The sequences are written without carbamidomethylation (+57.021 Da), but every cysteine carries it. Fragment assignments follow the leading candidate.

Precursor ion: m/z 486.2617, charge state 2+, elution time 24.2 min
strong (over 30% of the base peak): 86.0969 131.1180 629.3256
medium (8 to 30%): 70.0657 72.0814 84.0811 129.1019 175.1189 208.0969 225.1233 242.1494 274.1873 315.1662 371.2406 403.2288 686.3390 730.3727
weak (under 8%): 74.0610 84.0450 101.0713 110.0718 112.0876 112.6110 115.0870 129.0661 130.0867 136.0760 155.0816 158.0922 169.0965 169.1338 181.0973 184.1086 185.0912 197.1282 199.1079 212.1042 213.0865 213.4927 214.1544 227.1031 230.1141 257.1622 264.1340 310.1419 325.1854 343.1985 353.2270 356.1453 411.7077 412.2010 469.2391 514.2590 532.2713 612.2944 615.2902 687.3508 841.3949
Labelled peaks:
y1 +R	175.1189
y2 +V	274.1873
y3 +E	403.2288
y4 +E	532.2713
y5 +P	629.3256
y5^2+	315.1662
y6 +T	730.3727
b2 +LQ	242.1494
b3 +T	343.1985
y1-NH3	158.0922
y2-NH3	257.1622
y4-H2O	514.2590
y5-NH3	612.2944
b2-NH3	225.1233
b3-H2O	325.1854
a2	214.1544
internal TP-H2O	181.0973
internal TP	199.1079
internal QT-H2O	212.1042
internal PE	227.1031
internal QT	230.1141
internal PEE	356.1453
Imm-P	70.0657
Imm-V	72.0814
Imm-T	74.0610
Imm-E-H2O	84.0450
Imm-L/I	86.0969
Imm-Q	101.0713
Imm-R-NH3	112.0876
Likeliest peptide: LQTPEEVR
Assignment confidence: 99%
Other possibilities: none found
Modified residues: none
Bond coverage: 6 of 7
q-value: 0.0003
Order not fixed by the main ion series: L1-Q2

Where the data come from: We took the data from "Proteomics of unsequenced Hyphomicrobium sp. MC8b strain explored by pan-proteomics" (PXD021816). This one is from Hyphomicrobium sp. MC8b. Sample details: strain: MC8b; material: cells; medium: mineral minimal medium; time: exponential phase; genome: PRJEB40967. Protein cleavage by trypsin. Mass spectrometer: Q Exactive HF.